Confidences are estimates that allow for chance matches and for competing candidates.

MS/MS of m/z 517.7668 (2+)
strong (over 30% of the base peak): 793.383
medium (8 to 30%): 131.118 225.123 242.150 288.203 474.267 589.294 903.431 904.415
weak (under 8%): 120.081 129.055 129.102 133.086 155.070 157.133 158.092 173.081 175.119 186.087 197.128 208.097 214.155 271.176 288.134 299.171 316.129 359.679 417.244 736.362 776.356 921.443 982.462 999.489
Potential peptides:
#1 LQGFDGELR (almost certain)
Chemical formula: C45H71N13O15
Calculated mass: 1033.5193 Da
Precursor error: -0.2 ppm
Bond coverage: 8 of 8
Protein: DDB1- and CUL4-associated factor 12-like protein 1 (DCAF12L1, Q5VU92)
Residues: 68-76
Organism: Homo sapiens
Fragment assignments: 120.081 (Imm-F) | 158.092 (y1-NH3) | 175.119 (y1) | 186.087 (int. QG) | 214.155 (a2) | 225.123 (b2-NH3) | 242.150 (b2) | 271.176 (a3) | 288.203 (y2) | 299.171 (b3) | 359.679 (y6-H2O++) | 417.244 (y3) | 474.267 (y4) | 589.294 (y5) | 736.362 (y6) | 776.356 (y7-NH3) | 793.383 (y7) | 903.431 (y8-H2O) | 904.415 (y8-NH3) | 921.443 (y8)

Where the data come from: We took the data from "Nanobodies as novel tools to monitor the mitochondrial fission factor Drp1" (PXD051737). This sample is of Homo sapiens origin. Sample details: strain: U2OS; material: cell lysate pull-down (bound fraction); extract: nanotrap immunoprecipitation. Protein digestion was performed with trypsin. Spectra were acquired on Q Exactive HF. The software merged each recognised isotope cluster into one peak at charge 1.